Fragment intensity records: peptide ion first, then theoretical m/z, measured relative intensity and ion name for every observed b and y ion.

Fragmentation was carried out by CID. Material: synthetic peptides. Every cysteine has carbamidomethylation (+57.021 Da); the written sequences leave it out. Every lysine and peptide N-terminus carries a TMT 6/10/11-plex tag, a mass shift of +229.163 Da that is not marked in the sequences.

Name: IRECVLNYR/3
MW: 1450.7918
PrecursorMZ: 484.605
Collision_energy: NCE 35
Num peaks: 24
175.119 120 y1+
250.181 100 b2++
283.158 30 y4++
314.703 150 b3++
332.692 10 y5++
338.182 100 y2+
343.254 40 b1+
394.718 110 b4++
412.708 20 y6++
444.252 110 b5++
452.225 300 y3+
499.355 10 b2+
500.794 210 b6++
555.280 20 y8++
557.816 999 b7++
565.309 549 y4+
628.398 40 b3+
639.347 569 b8++
664.378 160 y5+
824.408 70 y6+
887.497 20 b5+
953.451 40 y7+
1000.581 10 b6+
1114.624 30 b7+

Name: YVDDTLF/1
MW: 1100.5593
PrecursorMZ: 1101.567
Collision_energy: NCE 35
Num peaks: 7
393.234 100 b1+
492.302 120 b2+
607.329 559 b3+
709.340 10 y6+
722.356 999 b4+
823.404 599 b5+
936.488 799 b6+

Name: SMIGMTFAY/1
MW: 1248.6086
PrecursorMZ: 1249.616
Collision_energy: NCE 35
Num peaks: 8
448.243 80 b2+
561.327 160 b3+
618.348 170 b4+
749.389 260 b5+
802.380 10 y7+
850.436 350 b6+
997.505 430 b7+
1068.542 999 b8+

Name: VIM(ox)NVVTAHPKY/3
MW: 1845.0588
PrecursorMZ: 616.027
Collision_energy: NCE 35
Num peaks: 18
318.700 37 y3++
387.229 185 y4++
442.323 37 b2+
473.271 111 y6++
522.806 37 y7++
539.339 74 y2+
572.340 74 y8++
589.358 148 b3+
605.844 185 b9++
636.392 999 y3+
703.401 111 b4+
773.451 148 y4+
802.469 111 b5+
844.488 185 y5+
901.538 74 b6+
945.536 74 y6+
1002.586 37 b7+
1073.623 185 b8+